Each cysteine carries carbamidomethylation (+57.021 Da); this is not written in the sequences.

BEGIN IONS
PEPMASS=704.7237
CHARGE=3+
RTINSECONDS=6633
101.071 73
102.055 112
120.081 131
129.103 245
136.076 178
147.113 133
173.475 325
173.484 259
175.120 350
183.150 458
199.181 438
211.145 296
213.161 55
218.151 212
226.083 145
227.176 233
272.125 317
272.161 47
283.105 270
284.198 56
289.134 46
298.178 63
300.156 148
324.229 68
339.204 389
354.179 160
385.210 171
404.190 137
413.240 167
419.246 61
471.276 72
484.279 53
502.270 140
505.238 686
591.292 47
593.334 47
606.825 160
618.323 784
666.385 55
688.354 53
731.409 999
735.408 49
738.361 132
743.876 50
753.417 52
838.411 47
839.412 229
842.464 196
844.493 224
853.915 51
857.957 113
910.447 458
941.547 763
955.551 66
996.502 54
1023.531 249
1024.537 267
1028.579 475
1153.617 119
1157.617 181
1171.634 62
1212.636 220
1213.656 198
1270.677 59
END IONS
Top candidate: ILGEIASSALESPILITNDR (confidence 0.99)
PTMs: none
Mass error: +0.9 ppm
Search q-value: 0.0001
From protein: PhoH-related protein (DVU_0442, Q72EX6)
Residues: 89-108
Assigned peaks: 102.055 [imm. E], 175.120 [y1], 183.150 [int PI-CO], 199.181 [a2], 211.145 [int PI], 227.176 [b2], 272.161 [int IAS], 284.198 [b3], 298.178 [int SPI], 300.156 [int LGE], 324.229 [int PIL], 404.190 [y3], 413.240 [b4], 471.276 [y8(2+)], 505.238 [y4], 618.323 [y5], 666.385 [b7-H2O], 731.409 [y6], 753.417 [b8-H2O], 842.464 [b9], 844.493 [y7], 941.547 [y8], 955.551 [b10], 1028.579 [y9], 1153.617 [b12-H2O], 1157.617 [y10], 1171.634 [b12]

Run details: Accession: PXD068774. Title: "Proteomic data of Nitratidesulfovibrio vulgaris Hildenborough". Source species: Nitratidesulfovibrio vulgaris str. Hildenborough. Sample details: strain: Hildenborough DSM 644; material: whole cell pellet; treatment: no sulfamethoxazole; dose: 0 µM; medium: hydrogen, acetate, sulfate; time: day 31, late stationary phase; extract: tryptic digest of crude extract. The proteins were cleaved with trypsin. Spectra were acquired by HCD fragmentation; the instrument was Orbitrap Fusion.